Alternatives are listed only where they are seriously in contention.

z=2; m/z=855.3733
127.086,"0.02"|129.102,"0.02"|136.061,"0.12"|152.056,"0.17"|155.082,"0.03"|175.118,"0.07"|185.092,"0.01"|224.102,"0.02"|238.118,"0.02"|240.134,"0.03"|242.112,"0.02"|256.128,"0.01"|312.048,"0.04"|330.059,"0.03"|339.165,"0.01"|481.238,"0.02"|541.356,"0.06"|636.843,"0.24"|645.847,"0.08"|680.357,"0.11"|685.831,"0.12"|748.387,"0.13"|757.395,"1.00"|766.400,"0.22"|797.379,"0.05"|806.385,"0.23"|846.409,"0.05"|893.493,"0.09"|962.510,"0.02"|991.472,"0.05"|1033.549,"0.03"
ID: GPSPAAAS[+79.9663]PEGS[+79.9663]PLRR
Probability: 90%
PTMs: phosphorylation on S8 and phosphorylation on S12 | Error: -0.9 ppm | Explained intensity: 25% | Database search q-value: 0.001 | Measured neutral mass: 1708.732 Da
Ions assigned: a2 = 127.086; b2 = 155.082; y1 = 175.118; b3-H2O = 224.102; int SPA-H2O = 238.118; int PAA = 240.134; b3 = 242.112; int SPA = 256.128; b4 = 339.165; b6 = 481.238; y4 = 541.356; y13-H3PO4++ = 685.831; prec-H3PO4++ = 806.385; y8-H3PO4 = 893.493; y8 = 991.472

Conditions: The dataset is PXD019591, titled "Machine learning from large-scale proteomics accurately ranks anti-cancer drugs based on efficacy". The sample originates from Homo sapiens. Sample details: material: cancer cell line. Enzyme: trypsin. Acquisition instrument: Q Exactive Plus.